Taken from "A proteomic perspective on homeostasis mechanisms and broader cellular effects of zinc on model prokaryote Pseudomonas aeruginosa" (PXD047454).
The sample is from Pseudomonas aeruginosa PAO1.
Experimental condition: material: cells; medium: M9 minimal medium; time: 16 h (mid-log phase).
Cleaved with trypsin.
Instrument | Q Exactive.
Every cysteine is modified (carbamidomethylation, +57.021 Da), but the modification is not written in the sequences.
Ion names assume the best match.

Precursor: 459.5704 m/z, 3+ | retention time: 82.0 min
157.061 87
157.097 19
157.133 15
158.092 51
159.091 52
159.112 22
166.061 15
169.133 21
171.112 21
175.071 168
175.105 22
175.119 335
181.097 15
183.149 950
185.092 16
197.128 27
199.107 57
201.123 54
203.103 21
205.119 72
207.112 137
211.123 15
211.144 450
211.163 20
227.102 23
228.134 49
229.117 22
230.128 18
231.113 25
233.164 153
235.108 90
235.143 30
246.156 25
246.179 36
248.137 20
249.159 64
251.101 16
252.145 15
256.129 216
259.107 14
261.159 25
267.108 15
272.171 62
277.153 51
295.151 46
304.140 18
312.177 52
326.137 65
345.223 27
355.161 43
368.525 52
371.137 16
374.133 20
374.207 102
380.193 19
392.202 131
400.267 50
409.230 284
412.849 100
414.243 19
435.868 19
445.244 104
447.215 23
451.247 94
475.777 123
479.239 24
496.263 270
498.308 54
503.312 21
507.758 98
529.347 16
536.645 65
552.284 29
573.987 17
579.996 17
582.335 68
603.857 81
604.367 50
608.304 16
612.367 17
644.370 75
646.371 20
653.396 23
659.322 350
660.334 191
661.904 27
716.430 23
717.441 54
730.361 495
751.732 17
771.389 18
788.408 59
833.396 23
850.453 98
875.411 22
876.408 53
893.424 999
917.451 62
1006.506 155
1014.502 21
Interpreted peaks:
893.42 → y7
183.15 → int. PI-CO
730.36 → y6
211.14 → int. PI
659.32 → y5
175.12 → y1
409.23 → y3
496.26 → y4
256.13 → b3-H2O
175.07 → b2
1006.51 → y8
207.11 → int. YA-CO
392.20 → y3-NH3
445.24 → int. PIYA
374.21 → int. PIY
235.11 → int. YA
157.06 → b2-H2O
205.12 → y3++
249.16 → int. IY-CO
312.18 → y2
368.53 → y9+++
277.15 → int. IY
158.09 → y1-NH3
295.15 → y2-NH3
552.28 → y9++
197.13 → int. VP
479.24 → y4-NH3
447.22 → y7++
875.41 → y7-H2O
169.13 → int. VP-CO
157.10 → int. SP-CO
608.30 → int. PIYAY
251.10 → int. YS
185.09 → int. SP
Match: SSVPIYAYSPHR
Reliability: secure, 99%
Theoretical neutral mass: 1375.6884 Da | Mass error: +0.7 ppm | Bonds covered: 10 of 11 | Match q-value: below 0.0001 | Protein: Pyruvate kinase (pykA, Q9HW72) | Protein's organism: Pseudomonas aeruginosa | Observed mass: 1375.689 Da